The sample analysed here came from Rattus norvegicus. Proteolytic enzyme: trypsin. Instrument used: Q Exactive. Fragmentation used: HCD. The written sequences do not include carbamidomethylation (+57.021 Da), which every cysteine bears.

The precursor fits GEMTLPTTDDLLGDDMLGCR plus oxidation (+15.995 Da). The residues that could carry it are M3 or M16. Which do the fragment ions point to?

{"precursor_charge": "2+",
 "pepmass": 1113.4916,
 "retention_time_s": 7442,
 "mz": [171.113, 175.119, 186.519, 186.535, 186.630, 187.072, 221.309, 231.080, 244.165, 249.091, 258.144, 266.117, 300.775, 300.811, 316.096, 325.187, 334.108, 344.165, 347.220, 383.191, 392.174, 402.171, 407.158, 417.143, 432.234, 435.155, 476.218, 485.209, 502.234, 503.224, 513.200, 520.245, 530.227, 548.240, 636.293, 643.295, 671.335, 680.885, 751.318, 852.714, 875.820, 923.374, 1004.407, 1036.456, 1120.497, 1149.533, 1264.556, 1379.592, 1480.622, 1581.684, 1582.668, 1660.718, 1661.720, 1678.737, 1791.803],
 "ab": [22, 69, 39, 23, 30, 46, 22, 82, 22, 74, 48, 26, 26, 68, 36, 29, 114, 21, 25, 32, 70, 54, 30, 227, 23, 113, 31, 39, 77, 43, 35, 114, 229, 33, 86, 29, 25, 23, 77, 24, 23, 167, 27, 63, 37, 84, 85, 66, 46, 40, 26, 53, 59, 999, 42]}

The modified residue is M3: GEM[+15.9949]TLPTTDDLLGDDMLGCR. Fits M3, not M16: b(3) at 334.108, y(8) at 923.374 and y(15) at 1678.737.

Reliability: 99%
Peak labels: y(15) 1678.737, b(5)-H2O 530.227, b(4)-H2O 417.143, y(8) 923.374, a(5) 520.245, b(3) 334.108, b(4) 435.155, y(5) 636.293, y(11) 1264.556, y(10) 1149.533, M[+15.9949]T-H2O internal 231.080, y(6) 751.318, M[+15.9949]T internal 249.091, y(3) 392.174, y(1) 175.119, y(12) 1379.592, y(9) 1036.456, y(15)-NH3 1661.720, y(15)-H2O 1660.718, y(13) 1480.622, b(2) 187.072, y(16) 1791.803, y(14) 1581.684, b(3)-H2O 316.096, b(5) 548.240, a(4) 407.158, PTTDDL internal 643.295, LG internal 171.113